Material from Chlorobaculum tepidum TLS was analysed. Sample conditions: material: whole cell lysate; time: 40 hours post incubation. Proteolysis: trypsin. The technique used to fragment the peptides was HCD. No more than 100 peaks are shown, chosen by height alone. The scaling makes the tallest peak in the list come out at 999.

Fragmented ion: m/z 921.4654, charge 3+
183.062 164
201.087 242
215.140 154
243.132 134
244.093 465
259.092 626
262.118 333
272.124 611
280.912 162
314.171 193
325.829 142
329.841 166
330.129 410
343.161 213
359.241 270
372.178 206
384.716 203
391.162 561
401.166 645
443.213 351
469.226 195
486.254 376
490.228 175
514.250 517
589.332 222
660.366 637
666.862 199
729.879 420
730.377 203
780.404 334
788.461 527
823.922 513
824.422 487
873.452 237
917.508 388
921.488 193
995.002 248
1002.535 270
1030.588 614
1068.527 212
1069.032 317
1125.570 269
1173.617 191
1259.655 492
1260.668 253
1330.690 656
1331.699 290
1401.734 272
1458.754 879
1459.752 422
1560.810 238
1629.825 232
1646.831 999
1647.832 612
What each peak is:
- y3 +IAR, 359.241
- y5 +TE, 589.332
- y6 +A, 660.366
- y7 +K, 788.461
- y8 +E, 917.508
- y9 +I, 1030.588
- y11 +ND, 1259.655
- y12 +A, 1330.690
- y13 +A, 1401.734
- y14 +G, 1458.754
- y14++, 729.879
- y15++ +T, 780.404
- y16 +S, 1646.831
- y16++, 823.922
- y17++ +V, 873.452
- y19++ +NE, 995.002
- y20++ +F, 1068.527
- b3 +AAE, 272.124
- b4 +E, 401.166
- b5 +L, 514.250
- y16-NH3, 1629.825
- a5, 486.254
- int(AE), 201.087
- int(EL-CO), 215.140
- int(EL), 243.132
- int(NE), 244.093
- int(EE), 259.092
- int(FN), 262.118
- int(EIA), 314.171
- int(AEE), 330.129
- int(NEV), 343.161
- int(EEL), 372.178
- int(FNE), 391.162
- int(AEEL), 443.213
- int(FNEV), 490.228
- y14++ iso1, 730.377
- y16++ iso1, 824.422
- y20++ iso1, 1069.032
- y11 iso1, 1260.668
- y12 iso1, 1331.699
- y14 iso1, 1459.752
- y16 iso1, 1647.832
Shortlist:
1. AAEELIFNEVSTGAANDIEKATEIAR, probability 0.99
Formula: C118H192N32O44
Monoisotopic mass: 2761.3770 Da
Precursor error: -1.0 ppm
Intensity explained: 88%
Bond coverage: 18 of 25
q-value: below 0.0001
Residues the ladder does not order: A1-E3, N8-E9, N16-D17, T22-E23, I24-R26